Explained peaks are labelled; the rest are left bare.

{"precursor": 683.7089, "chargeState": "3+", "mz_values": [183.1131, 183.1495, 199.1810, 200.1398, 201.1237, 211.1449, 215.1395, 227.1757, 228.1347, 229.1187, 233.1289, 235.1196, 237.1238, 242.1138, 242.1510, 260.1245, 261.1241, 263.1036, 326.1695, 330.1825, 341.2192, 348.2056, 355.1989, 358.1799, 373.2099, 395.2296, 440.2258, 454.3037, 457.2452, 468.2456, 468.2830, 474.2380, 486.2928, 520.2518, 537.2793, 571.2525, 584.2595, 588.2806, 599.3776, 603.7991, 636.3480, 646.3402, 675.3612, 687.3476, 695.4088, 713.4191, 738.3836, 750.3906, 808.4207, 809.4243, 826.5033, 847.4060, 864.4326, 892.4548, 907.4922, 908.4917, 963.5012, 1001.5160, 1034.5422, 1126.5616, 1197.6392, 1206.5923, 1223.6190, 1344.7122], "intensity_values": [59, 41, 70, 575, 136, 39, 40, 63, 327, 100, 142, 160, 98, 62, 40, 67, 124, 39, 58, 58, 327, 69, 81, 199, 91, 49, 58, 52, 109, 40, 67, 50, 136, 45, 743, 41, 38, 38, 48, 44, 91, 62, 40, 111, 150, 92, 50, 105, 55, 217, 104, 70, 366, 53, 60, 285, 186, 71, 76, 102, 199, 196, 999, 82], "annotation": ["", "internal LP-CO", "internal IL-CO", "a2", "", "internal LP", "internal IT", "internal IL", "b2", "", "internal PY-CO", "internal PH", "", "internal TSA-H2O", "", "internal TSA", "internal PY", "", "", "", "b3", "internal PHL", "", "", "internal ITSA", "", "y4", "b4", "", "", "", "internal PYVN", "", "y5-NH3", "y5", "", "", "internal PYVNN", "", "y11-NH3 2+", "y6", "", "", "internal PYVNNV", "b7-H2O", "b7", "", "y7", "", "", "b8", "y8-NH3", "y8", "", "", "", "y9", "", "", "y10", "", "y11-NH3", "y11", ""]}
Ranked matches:
  NILITSALPYVNNVPHLGN	high, 99%
Formula: C93H149N25O27; Calculated monoisotopic mass: 2048.1055 Da; Intensity explained: 69%; Bonds covered: 12 of 18; From protein: Methionine--tRNA ligase, cytoplasmic (MES1, P00958); Species: Saccharomyces cerevisiae; Neutral mass: 2048.105 Da; Peptide ends: one end was not made by the enzyme; Stretches of unproven order: N1-I2, T5-A7, H16-N19

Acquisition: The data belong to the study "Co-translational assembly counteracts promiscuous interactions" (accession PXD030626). organism=Saccharomyces cerevisiae. The study asks whether structural motifs in yeast nucleoporins drive co-translational assembly of nuclear pore subcomplexes. Quantitative mass spectrometry of StrepII-tagged Nsp1 pull-downs compared complex composition between Nup57 wild-type and Nup57 mutant strains (alpha-beta domain deletion and CCS1 chimeras with Nup82). Recorded for this sample: material: affinity pull-down eluate. Proteolysis: trypsin. Recorded on Orbitrap Fusion Lumos. Charge deconvolution was applied to those fragments whose charge was readable.